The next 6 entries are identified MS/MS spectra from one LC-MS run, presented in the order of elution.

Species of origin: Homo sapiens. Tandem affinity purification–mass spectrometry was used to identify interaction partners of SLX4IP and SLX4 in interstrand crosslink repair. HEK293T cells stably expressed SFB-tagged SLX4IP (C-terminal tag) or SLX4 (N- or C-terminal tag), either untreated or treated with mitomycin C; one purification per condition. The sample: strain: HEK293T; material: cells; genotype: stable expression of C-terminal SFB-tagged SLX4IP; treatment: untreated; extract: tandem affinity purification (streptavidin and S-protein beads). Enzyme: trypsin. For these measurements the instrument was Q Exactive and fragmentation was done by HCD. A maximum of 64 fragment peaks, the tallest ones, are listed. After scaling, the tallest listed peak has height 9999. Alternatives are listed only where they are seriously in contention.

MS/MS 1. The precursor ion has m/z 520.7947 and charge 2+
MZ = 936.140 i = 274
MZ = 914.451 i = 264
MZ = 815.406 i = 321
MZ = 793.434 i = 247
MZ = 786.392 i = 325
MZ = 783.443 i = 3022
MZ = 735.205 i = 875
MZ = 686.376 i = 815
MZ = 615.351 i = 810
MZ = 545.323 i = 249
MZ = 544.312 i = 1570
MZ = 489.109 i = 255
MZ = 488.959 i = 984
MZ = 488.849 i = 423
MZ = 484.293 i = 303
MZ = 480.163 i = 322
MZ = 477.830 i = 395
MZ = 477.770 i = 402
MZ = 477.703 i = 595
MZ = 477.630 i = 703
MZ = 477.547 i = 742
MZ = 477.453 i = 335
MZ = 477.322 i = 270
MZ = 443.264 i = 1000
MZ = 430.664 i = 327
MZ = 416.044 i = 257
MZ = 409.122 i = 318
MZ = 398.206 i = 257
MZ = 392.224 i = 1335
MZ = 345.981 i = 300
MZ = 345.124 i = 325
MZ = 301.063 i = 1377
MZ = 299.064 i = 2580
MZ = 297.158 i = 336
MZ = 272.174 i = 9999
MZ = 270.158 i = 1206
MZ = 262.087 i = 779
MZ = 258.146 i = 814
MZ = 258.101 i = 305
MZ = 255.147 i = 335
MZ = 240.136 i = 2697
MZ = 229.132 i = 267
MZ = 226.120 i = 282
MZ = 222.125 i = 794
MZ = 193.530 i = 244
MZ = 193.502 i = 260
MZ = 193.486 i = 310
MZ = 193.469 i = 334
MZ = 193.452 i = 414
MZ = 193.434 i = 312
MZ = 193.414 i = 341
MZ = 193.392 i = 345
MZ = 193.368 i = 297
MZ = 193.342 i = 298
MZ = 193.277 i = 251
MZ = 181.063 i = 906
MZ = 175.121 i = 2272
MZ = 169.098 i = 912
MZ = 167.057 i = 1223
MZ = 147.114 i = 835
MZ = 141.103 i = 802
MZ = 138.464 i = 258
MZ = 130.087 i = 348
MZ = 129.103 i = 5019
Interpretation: EKPAAPTAQK 98%
Formula: C45H77N13O15
Error: +8.3 ppm
Bond coverage: 4 of 9
Protein match: Protein phosphatase 1 regulatory subunit 15B (PPP1R15B, Q5SWA1)
Measured neutral mass: 1039.575 Da
Labelled peaks:
mz,ion
129.103,y(1)-18
130.087,y(1)-17
147.114,y(1)
240.136,b(2)-18
258.146,b(2)
392.224,y(8)(2+)
398.206,int PTAQ
544.312,y(5)
615.351,y(6)
783.443,y(8)

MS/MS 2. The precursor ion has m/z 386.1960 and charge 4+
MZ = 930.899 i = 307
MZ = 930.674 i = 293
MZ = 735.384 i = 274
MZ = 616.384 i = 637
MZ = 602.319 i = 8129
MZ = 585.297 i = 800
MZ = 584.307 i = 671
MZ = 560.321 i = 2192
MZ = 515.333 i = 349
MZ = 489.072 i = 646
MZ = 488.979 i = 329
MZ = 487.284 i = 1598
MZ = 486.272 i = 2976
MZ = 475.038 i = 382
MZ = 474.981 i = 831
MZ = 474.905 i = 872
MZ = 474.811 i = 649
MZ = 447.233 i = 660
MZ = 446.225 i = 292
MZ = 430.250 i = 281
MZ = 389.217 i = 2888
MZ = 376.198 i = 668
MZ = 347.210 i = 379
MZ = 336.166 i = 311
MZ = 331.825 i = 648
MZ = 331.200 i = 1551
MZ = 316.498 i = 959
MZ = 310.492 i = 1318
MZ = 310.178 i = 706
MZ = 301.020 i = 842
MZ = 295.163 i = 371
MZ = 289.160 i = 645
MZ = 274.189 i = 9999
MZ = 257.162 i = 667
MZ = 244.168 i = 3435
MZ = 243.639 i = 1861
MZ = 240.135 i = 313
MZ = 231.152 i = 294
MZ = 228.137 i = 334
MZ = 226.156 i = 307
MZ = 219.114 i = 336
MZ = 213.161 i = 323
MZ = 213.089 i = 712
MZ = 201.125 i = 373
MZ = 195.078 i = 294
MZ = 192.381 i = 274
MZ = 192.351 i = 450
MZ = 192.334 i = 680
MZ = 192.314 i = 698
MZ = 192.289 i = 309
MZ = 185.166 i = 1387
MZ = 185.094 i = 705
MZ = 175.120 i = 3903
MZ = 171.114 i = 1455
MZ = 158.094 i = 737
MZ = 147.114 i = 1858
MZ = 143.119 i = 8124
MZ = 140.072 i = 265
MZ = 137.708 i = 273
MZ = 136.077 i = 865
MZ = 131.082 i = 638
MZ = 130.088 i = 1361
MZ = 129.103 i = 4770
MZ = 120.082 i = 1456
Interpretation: KFAM[Oxidation]KEM[Oxidation]GTPDVR 99%
Formula: C65H108N18O21S2
Error: +11.1 ppm
Bond coverage: 6 of 12
Protein match: Large ribosomal subunit protein eL31 (RPL31, P62899)
Measured neutral mass: 1540.755 Da
Labelled peaks:
mz,ion
120.082,immonium F
158.094,y(1)-17
175.120,y(1)
243.639,y(4)(2+)
257.162,y(2)-17
274.189,y(2)
347.210,b(3)
376.198,b(6)(2+)
389.217,y(3)
430.250,b(4)-64
486.272,y(4)

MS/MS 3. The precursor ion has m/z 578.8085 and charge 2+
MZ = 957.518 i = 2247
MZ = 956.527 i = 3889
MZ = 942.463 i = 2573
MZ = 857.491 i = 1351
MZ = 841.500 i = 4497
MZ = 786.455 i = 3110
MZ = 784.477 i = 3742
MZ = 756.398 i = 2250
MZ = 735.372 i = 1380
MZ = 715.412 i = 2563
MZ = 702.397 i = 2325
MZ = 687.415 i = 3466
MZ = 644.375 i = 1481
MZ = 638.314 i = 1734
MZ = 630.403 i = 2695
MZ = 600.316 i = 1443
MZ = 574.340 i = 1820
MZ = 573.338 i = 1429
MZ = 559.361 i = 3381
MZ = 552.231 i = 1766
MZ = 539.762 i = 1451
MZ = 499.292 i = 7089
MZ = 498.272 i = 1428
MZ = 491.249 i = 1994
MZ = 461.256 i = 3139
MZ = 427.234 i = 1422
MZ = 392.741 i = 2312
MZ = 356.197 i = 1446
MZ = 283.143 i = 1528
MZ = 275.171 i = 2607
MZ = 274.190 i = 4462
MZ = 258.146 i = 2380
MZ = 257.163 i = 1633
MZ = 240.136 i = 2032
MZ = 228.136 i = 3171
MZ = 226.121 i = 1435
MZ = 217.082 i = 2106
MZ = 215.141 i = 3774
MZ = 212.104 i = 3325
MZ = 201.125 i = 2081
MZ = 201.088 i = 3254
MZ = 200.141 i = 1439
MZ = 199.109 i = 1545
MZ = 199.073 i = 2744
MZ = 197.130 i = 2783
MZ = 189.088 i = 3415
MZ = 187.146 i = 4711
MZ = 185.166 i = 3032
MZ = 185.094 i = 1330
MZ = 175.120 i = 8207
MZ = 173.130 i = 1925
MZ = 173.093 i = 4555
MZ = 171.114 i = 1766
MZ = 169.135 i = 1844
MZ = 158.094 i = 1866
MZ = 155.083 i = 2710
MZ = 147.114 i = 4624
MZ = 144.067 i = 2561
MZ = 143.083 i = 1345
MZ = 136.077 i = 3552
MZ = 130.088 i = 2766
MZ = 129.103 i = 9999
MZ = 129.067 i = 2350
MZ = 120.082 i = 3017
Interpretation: AEDGPGASLALR 99%
Formula: C48H81N15O18
Error: +12.1 ppm
Bond coverage: 7 of 11
Protein match: Obscurin-like protein 1 (OBSL1, O75147)
Measured neutral mass: 1155.602 Da
Labelled peaks:
mz,ion
158.094,y(1)-17
173.093,a(2)
175.120,y(1)
201.088,b(2)
212.104,int GPG
226.121,int PGA
283.143,int GPGA
392.741,y(8)(2+)
559.361,y(5)
630.403,y(6)
687.415,y(7)
784.477,y(8)
841.500,y(9)
956.527,y(10)

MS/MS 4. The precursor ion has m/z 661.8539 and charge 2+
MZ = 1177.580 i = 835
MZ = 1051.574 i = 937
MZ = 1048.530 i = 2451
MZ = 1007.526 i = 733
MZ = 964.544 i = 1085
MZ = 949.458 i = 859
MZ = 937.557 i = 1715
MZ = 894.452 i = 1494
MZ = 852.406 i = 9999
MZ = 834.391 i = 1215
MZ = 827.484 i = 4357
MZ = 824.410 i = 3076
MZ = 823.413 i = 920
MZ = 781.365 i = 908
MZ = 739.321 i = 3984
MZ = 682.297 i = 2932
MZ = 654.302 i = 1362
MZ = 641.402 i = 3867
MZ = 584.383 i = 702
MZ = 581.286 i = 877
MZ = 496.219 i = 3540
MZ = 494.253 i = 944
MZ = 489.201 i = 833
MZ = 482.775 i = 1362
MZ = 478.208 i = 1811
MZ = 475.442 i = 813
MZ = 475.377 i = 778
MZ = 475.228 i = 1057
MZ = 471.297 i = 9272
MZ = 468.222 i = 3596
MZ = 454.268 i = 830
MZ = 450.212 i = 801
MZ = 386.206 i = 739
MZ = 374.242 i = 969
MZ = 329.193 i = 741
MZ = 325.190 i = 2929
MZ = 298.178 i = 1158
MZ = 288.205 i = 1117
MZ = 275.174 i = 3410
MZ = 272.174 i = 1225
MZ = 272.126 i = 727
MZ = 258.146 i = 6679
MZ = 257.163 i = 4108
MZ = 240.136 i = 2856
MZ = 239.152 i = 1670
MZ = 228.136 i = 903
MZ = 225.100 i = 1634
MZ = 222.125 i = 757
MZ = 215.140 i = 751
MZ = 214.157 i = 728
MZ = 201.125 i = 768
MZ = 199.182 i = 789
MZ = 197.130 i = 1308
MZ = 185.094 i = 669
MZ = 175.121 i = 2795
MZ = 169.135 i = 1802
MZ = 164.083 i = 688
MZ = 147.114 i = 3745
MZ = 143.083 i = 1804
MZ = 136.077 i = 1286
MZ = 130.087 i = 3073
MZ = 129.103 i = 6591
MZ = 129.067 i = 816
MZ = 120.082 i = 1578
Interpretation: AAESHWGLPVQK 99%
Formula: C60H91N17O17
Error: +11.6 ppm
Bond coverage: 10 of 11
Protein match: Protein SLX4IP (SLX4IP, Q5VYV7)
Measured neutral mass: 1321.693 Da
Labelled peaks:
mz,ion
129.103,y(1)-18
130.087,y(1)-17
143.083,b(2)
147.114,y(1)
169.135,int PV-28
197.130,int PV
225.100,int SH
228.136,int VQ
257.163,y(2)-18
258.146,y(2)-17
272.126,b(3)
275.174,y(2)
325.190,int PVQ
374.242,y(3)
454.268,y(4)-17
468.222,a(5)
471.297,y(4)
478.208,b(5)-18
482.775,y(8)(2+)
494.253,int HWGL
496.219,b(5)
584.383,y(5)
641.402,y(6)
654.302,a(6)
682.297,b(6)
739.321,b(7)
824.410,a(8)
827.484,y(7)
834.391,b(8)-18
852.406,b(8)
949.458,b(9)
964.544,y(8)
1048.530,b(10)
1051.574,y(9)

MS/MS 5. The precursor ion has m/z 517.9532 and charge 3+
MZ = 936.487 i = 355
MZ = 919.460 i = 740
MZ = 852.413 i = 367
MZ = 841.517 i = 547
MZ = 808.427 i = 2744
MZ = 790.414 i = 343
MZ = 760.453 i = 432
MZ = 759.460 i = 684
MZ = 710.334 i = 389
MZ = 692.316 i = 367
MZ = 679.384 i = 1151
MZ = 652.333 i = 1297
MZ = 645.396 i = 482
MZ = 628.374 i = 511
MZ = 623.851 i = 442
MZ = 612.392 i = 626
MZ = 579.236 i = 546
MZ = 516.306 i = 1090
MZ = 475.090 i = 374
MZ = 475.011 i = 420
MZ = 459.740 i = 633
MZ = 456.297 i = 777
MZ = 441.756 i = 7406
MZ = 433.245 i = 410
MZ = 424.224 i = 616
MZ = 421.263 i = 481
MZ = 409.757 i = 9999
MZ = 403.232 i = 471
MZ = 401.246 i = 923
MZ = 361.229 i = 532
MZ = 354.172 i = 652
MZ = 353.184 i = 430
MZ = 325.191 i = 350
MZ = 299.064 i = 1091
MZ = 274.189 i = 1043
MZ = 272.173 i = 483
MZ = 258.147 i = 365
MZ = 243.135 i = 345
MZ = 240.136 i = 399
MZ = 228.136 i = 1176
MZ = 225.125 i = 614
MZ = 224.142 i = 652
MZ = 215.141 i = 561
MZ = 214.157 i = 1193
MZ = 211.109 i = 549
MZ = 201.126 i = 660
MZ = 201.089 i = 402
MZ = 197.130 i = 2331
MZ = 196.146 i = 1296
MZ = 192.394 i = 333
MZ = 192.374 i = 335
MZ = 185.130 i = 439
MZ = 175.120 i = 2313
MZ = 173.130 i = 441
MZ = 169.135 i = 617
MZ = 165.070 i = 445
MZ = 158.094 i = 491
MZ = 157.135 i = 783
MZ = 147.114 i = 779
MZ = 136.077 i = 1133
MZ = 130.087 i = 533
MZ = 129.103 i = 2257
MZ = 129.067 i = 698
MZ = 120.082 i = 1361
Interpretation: QIEALDPPM[Oxidation]RLPR 90%
Formula: C67H114N20O20S
Error: +8.9 ppm
Bond coverage: 3 of 12
Protein match: TRAF-type zinc finger domain-containing protein 1 (TRAFD1, O14545)
Measured neutral mass: 1550.838 Da
Labelled peaks:
mz,ion
158.094,y(1)-17
175.120,y(1)
214.157,a(2)
224.142,b(2)-18
225.125,b(2)-17
272.173,y(2)
353.184,b(3)-18
354.172,b(3)-17
424.224,b(4)-18
433.245,y(7)-17(2+)
441.756,y(7)(2+)
652.333,b(6)-18

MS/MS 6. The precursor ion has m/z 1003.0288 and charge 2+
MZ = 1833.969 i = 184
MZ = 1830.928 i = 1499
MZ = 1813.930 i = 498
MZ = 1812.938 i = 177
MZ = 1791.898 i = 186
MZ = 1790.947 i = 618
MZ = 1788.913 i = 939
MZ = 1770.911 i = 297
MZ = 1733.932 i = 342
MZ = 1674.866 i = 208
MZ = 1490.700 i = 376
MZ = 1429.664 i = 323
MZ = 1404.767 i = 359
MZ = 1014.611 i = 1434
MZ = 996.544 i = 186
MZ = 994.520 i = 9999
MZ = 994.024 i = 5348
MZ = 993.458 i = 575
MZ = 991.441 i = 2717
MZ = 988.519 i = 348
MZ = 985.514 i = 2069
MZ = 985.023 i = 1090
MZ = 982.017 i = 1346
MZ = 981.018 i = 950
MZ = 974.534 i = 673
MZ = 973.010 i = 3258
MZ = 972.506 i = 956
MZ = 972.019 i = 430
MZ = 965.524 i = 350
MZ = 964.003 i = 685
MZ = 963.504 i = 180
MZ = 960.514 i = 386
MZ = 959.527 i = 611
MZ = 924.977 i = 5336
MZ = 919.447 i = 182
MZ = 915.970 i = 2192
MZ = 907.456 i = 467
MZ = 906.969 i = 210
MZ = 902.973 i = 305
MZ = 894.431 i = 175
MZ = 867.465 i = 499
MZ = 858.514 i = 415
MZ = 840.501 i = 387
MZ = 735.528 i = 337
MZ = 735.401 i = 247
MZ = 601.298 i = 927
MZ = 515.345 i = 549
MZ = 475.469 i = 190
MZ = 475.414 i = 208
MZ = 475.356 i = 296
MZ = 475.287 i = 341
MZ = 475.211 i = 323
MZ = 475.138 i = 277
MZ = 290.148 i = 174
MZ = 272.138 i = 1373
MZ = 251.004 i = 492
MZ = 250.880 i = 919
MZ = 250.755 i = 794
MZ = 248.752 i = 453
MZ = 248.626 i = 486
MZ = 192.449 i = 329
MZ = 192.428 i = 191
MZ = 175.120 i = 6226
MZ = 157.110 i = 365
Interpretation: RDTVETSSDSVIAEIARR 90%
Formula: C81H141N27O32
Error: +9.7 ppm
Bond coverage: 6 of 17
Protein match: Protein SLX4IP (SLX4IP, Q5VYV7)
Measured neutral mass: 2004.043 Da
Labelled peaks:
mz,ion
157.110,y(1)-18
175.120,y(1)
272.138,b(2)
515.345,y(4)
601.298,b(5)
867.465,y(16)(2+)
906.969,b(17)-18(2+)
907.456,b(17)-17(2+)
915.970,b(17)(2+)
924.977,y(17)(2+)
991.441,b(9)
994.024,prec-18(2+)
994.520,prec-17(2+)
1014.611,y(9)
1404.767,y(13)
1490.700,b(14)
1733.932,y(16)
1812.938,b(17)-18
1830.928,b(17)